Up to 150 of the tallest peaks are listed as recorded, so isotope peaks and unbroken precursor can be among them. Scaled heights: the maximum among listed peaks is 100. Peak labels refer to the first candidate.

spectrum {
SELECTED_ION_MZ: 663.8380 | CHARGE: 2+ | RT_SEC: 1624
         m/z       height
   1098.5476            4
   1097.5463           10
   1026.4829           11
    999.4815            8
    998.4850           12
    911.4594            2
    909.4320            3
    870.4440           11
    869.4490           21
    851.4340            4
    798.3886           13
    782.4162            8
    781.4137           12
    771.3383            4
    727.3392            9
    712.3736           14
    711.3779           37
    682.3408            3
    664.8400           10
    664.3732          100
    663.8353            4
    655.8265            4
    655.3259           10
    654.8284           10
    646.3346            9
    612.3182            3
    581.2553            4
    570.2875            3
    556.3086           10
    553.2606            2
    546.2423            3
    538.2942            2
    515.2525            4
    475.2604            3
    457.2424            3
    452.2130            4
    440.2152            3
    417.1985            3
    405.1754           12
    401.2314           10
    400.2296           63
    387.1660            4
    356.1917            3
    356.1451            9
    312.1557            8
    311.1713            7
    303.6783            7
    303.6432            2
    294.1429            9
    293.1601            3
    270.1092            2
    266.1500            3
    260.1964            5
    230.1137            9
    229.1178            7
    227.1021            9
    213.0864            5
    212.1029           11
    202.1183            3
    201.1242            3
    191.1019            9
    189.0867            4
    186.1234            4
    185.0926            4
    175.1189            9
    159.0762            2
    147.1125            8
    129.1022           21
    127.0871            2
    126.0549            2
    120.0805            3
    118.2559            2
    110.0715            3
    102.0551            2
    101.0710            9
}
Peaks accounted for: y1 175.12, y4 400.23, y7 711.38, y7²⁺ 356.19, y9 869.45, y10 998.49, y11 1097.55, b2 230.11, b5 515.25, y9-H2O 851.43, b2-H2O 212.10, b2-NH3 213.09, b3-H2O 311.17, b3-NH3 312.16, b4-H2O 440.22, b9-H2O 909.43, a1 101.07, a2 202.12, precursor-H2O²⁺ 654.83, precursor-NH3²⁺ 655.33, precursor²⁺ 663.84, GT internal 159.08, TV internal 201.12, VE internal 229.12, imm. E 102.06, y4+i 401.23, precursor-NH3²⁺+i 655.83, y10+i 999.48, y11+i 1098.55
Top hit: QTVEGTPVDPAGR
Estimated confidence: very high
Elemental formula: C55H91N17O21 | Precursor mass error: +2.9 ppm | Bonds covered: 7 of 12 | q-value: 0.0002 | Neutral mass: 1325.661 Da | Order not shown by the fragments: Q1-T2, P7-D9, P10-G12

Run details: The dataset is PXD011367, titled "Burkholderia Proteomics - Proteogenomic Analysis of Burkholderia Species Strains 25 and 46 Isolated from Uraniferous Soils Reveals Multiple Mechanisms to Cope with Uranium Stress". Sample source (organism): Burkholderia sp. H5.7(2011). The sample: strain: SRS-46; genome: SAMN08567954; material: cells; treatment: uranyl nitrate; dose: 1000 µM uranium; time: 1 day; medium: 4 M medium with 0.04% yeast extract. Proteins were proteolysed with trypsin. MS instrument: Q Exactive.